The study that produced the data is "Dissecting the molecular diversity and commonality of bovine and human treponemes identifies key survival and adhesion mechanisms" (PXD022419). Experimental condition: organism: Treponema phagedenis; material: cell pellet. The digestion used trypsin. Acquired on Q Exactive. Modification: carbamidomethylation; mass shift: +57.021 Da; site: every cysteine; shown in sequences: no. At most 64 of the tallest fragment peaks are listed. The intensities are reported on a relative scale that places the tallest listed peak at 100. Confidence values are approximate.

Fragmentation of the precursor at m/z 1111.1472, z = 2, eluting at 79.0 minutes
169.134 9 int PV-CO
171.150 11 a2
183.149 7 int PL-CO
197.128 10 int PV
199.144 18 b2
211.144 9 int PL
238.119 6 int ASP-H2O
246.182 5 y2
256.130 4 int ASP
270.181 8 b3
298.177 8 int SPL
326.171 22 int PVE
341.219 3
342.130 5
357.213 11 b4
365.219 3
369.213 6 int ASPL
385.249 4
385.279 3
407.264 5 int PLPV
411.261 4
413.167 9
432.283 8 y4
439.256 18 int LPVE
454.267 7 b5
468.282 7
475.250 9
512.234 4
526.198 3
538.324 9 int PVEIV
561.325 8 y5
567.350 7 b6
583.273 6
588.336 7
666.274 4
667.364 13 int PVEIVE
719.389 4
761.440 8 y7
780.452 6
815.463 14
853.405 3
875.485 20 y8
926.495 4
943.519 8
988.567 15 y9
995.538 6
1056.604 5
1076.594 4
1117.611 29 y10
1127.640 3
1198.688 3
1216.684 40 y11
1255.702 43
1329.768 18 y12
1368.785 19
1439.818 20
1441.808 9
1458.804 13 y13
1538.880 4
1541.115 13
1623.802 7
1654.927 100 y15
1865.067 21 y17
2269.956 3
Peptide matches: {"VVASPLPVEIVELNTVESVVK": "90%"}
Modified residues: none
Chemical formula: C101H173N23O32
Calculated mass: 2220.2617 Da
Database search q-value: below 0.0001
Observed mass: 2220.280 Da
Order taken from the database: P7-V8, T15-V16, S18-V19, V20-K21
Likely co-fragmented peptide: GVNPDEAVAIGAAIQGGILGGDVK (2+, m/z 1111.09): 475.250 is y5, 588.336 is y6, 815.463 is y9, 853.405 is b9, 943.519 is y10, 1056.604 is y11, 1127.640 is y12, 1255.702 is y14, 1368.785 is y15, 1439.818 is y16